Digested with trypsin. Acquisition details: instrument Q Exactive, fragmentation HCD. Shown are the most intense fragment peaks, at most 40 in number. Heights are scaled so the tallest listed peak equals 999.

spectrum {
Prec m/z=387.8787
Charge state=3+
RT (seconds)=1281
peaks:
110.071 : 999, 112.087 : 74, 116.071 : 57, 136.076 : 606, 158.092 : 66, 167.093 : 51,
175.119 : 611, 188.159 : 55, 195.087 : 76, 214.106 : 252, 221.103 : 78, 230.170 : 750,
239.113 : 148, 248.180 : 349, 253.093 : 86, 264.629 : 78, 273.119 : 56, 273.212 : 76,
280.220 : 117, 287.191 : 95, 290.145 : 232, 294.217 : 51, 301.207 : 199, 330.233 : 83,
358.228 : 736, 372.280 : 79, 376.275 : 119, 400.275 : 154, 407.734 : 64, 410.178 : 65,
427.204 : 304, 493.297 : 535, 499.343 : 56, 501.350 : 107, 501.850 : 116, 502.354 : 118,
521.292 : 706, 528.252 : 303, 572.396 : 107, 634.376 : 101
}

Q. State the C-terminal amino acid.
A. It is arginine (R).

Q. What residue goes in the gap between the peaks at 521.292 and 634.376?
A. The spacing of 113.084 matches leucine or isoleucine (L/I), whose residue mass is 113.084.

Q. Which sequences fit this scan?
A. [TMT6plex]-AGYLTHDR (prob. 99%)

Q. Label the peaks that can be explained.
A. 110.071: immonium H, 112.087: immonium R-NH3, 136.076: immonium Y, 158.092: y1-NH3, 175.119: y1, 214.106: y3++, 221.103: internal TH-H2O, 230.170: tag ion, 239.113: internal TH, 253.093: internal HD, 264.629: y4++, 273.119: y2-NH3, 273.212: a1, 290.145: y2, 301.207: b1, 330.233: a2, 358.228: b2, 410.178: y3-NH3, 427.204: y3, 493.297: a3, 521.292: b3, 528.252: y4, 634.376: b4

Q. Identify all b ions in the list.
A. b1, b2, b3 and b4.

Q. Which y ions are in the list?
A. y1, y2, y3 and y4.